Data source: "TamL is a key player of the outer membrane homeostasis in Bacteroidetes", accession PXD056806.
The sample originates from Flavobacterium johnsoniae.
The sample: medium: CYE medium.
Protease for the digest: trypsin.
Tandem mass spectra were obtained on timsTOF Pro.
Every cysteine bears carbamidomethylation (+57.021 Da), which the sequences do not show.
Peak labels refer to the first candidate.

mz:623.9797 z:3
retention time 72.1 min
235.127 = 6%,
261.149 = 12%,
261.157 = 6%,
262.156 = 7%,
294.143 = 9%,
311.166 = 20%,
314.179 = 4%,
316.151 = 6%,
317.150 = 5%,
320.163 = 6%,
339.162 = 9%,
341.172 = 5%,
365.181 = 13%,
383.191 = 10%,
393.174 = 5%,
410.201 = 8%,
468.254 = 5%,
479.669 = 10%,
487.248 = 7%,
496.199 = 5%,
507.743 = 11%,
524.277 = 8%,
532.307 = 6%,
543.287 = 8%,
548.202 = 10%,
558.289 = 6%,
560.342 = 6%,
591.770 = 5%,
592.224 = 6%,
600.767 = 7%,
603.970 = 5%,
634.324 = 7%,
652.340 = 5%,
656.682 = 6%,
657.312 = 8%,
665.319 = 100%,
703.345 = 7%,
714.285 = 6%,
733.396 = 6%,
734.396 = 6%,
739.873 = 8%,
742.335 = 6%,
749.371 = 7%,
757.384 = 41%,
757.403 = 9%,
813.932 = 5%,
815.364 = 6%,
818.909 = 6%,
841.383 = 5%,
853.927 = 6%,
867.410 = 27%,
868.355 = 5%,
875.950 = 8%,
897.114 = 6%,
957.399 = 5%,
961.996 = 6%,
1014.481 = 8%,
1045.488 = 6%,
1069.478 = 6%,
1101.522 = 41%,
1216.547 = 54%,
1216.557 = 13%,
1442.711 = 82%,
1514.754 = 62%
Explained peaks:
261.157: y2
867.410: y7
1014.481: y8
507.743: y8++
1101.522: y9
1216.547: y10
665.319: y11++
1442.711: y12
757.384: y13++
813.932: y14++
487.248: y4-NH3
634.324: y5-NH3
339.162: b3-H2O
410.201: b4-H2O
524.277: b5-NH3
316.151: int(IDS)
Candidate: ENLALIDSFSEFKDNK (prob. 99%)
Modifications: none | Error: +0.9 ppm | Bonds covered: 9 of 15 | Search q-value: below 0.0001 | Source protein: Transcription termination/antitermination protein NusA (nusA, A0A1M5G7I2) | Protein positions: 2-17 | Taxon: Flavobacterium johnsoniae | Neutral mass: 1868.917 Da